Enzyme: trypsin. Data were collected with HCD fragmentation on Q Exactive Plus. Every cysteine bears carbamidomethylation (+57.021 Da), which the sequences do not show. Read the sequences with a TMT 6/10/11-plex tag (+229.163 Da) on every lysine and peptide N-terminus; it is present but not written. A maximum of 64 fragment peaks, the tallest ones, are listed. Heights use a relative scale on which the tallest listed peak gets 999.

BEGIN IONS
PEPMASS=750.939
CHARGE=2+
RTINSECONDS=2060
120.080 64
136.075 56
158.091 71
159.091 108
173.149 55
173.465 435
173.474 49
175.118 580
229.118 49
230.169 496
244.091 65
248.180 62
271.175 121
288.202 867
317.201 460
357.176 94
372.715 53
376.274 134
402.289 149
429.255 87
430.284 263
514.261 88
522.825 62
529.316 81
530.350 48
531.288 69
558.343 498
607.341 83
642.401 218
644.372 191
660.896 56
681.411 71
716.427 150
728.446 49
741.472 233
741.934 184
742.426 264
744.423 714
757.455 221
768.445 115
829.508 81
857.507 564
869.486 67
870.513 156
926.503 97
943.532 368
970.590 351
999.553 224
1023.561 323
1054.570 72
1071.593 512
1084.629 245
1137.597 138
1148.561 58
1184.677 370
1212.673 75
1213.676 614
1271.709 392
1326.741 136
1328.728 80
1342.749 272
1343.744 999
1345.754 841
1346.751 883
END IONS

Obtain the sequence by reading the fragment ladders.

With a charge of 2+, the precursor at m/z 750.939 amounts to 1499.863 Da as a neutral molecule.

y ladder, read from the C-terminal end, beginning with water plus a proton (19.018):
y1 175.118: +156.100 = R
y2 288.202: +113.084 = L/I
y4 531.288: +243.086 = a gap, perhaps D + Q, or E + N, or G + W
y5 644.372: +113.084 = L/I
y6 757.455: +113.083 = L/I
y7 943.532: +186.077 = W
y8 1071.593: +128.061 = Q
y9 1184.677: +113.084 = L/I
Between the last y ion and the whole peptide (MH+): 316.19 = S with the terminal +229.16

b fragments, read from the N-terminus, starting with one proton (1.007):
b1 317.201: +316.194 = S with the terminal +229.16
b2 430.284: +113.083 = L/I
b3 558.343: +128.059 = Q
b4 744.423: +186.080 = W
b5 857.507: +113.084 = L/I
b6 970.590: +113.083 = L/I
b7 1084.629: +114.039 = N
b8 1213.676: +129.047 = E
Step from the last b ion to MH+ less water: 269.18 = a gap, perhaps L/I + R

Answer: the peptide is SIQWILNEIR, with calculated mass 1499.866 Da. The steps do not tell L from I, so the letters chosen there are not shown by the ladders.

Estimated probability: 99%
Interpreted peaks:
158.091	y(1)-NH3
159.091	immonium W
175.118	y(1)
230.169	intact tag
244.091	int NE
271.175	y(2)-NH3
288.202	y(2)
317.201	b(1)
357.176	int LNE
402.289	a(2)
430.284	b(2)
514.261	y(4)-NH3
530.350	a(3)
531.288	y(4)
558.343	b(3)
644.372	y(5)
716.427	a(4)
741.934	parent-H2O²⁺
742.426	parent-NH3²⁺
744.423	b(4)
757.455	y(6)
829.508	a(5)
857.507	b(5)
926.503	y(7)-NH3
943.532	y(7)
970.590	b(6)
1054.570	y(8)-NH3
1071.593	y(8)
1084.629	b(7)
1184.677	y(9)
1213.676	b(8)